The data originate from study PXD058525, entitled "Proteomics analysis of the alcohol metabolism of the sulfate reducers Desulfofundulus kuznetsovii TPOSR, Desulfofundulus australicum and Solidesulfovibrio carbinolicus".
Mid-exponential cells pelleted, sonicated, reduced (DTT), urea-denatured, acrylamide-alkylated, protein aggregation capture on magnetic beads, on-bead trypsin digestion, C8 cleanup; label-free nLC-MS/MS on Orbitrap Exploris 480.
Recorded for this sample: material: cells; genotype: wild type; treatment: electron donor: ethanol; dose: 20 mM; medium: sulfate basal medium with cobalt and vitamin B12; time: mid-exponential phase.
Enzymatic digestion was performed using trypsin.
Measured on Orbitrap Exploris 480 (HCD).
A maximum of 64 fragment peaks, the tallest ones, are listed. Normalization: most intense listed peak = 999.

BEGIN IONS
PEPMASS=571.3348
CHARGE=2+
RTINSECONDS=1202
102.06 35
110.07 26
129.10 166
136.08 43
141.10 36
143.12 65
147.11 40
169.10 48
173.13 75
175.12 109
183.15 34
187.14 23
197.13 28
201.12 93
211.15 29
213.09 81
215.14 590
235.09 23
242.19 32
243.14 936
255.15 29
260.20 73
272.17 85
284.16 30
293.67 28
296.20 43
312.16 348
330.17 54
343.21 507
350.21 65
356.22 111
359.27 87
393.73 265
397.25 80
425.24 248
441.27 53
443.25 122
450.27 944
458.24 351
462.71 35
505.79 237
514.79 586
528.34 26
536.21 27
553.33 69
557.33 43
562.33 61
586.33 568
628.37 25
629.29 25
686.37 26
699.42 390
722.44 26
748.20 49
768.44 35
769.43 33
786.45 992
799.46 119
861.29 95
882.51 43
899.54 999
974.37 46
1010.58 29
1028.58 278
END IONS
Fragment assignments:
  102.06 immonium E
  141.10 int(AP-CO)
  169.10 int(AP)
  173.13 int(LS-CO)
  175.12 y1
  201.12 int(LS)
  215.14 a2
  242.19 int(LK)
  243.14 b2
  255.15 y2-NH3
  272.17 y2
  293.67 y5 2+
  312.16 int(ELS-H2O)
  330.17 int(ELS)
  343.21 y3
  350.21 y6 2+
  356.22 b3
  393.73 y7 2+
  425.24 b4-H2O
  441.27 y8-H2O 2+
  443.25 b4
  450.27 y8 2+
  458.24 y4
  505.79 y9-H2O 2+
  514.79 y9 2+
  562.33 precursor-H2O 2+
  586.33 y5
  699.42 y6
  768.44 y7-H2O
  786.45 y7
  799.46 b7
  882.51 y8-NH3
  899.54 y8
  1010.58 y9-H2O
  1028.58 y9
Peptide call: IELSLKDAPR (99%)
Modifications: none
Formula: C50H88N14O16
Monoisotopic mass: 1140.6503 Da
Precursor error: +4.2 ppm
Matched intensity: 87%
Backbone bonds with an ion: 9 of 9
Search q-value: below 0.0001
Protein match: TolC family protein (C3Y92_01715, A0A4P6HH02)
Residues: 335-344
Observed mass: 1140.655 Da
Residues whose order the peaks leave open: none